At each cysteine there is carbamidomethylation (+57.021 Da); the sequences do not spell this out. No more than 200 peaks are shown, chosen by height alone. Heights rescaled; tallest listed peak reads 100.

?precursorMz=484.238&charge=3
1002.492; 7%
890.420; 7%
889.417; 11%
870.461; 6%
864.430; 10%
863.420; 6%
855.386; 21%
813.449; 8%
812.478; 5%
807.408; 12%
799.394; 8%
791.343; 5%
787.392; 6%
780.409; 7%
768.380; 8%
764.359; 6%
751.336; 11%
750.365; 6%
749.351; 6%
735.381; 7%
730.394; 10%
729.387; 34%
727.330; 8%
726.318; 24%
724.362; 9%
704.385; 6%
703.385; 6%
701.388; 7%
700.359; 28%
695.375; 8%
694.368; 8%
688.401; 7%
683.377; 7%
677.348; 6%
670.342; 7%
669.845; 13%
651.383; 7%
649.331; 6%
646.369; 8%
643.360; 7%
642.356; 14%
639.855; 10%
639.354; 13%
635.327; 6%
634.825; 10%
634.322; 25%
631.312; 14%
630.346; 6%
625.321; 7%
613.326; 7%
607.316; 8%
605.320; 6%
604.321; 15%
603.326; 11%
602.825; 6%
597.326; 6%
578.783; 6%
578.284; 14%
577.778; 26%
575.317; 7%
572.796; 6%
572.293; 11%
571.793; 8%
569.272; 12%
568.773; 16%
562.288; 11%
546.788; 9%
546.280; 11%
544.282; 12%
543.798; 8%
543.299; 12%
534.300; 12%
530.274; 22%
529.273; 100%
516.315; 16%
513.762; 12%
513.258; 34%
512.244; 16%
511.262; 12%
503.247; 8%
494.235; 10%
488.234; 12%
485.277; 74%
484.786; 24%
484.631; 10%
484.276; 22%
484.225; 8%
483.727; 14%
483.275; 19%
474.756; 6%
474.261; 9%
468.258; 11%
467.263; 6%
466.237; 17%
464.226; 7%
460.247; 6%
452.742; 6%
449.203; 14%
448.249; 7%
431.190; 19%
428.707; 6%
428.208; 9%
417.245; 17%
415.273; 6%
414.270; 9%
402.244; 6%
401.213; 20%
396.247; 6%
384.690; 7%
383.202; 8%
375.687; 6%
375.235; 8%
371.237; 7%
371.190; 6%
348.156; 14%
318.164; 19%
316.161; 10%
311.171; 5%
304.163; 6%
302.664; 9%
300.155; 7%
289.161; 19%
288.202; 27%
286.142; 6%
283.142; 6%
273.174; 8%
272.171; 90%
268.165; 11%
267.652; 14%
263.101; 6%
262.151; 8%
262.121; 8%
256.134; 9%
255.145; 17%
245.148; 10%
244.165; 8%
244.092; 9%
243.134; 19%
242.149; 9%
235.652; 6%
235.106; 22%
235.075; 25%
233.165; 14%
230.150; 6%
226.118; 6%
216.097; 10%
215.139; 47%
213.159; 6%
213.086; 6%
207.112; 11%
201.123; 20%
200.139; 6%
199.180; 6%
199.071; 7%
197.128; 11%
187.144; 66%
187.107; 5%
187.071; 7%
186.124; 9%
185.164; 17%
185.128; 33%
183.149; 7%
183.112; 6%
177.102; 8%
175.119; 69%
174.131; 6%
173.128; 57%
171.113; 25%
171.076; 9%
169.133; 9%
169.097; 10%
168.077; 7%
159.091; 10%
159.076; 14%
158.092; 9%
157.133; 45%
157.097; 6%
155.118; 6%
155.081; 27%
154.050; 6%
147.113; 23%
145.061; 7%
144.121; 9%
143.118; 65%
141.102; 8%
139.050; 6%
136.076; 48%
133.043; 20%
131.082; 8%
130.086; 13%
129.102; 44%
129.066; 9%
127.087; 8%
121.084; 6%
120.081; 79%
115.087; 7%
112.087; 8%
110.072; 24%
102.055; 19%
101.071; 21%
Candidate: TLSM(+15.99)ICSIQEPR
Estimated confidence: 99%
Mods: oxidation on M4 | Chemical formula: C59H103N17O21S2 | Monoisotopic mass: 1449.6956 Da | Cleavages seen: 9 of 11 | Order taken from the database: T1-L2, S3-M4
Assigned peaks:
101.071 immonium Q
102.055 immonium E
112.087 immonium R-NH3
133.043 immonium C(cam)
158.092 y1-NH3
175.119 y1
187.144 a2
197.128 b2-H2O
215.139 b2
255.145 y2-NH3
256.134 y4-H2O 2+
272.171 y2
273.174 y2 isotope
348.156 LSM(+15.99) internal
371.190 IQE internal
383.202 y3-H2O
401.213 y3
431.190 b4-H2O
449.203 b4
511.262 y4-H2O
512.244 y4-NH3
529.273 y4
530.274 y4 isotope
544.282 b5-H2O
562.288 b5
642.356 y5
643.360 y5 isotope
729.387 y6
730.394 y6 isotope
791.343 b7-H2O
889.417 y7
890.420 y7 isotope

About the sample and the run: Conditions of this sample: organism: Synechococcus; treatment: cyanophage infection. The peptides come from proteins digested with trypsin. Spectra were acquired by HCD fragmentation; the instrument was Q Exactive.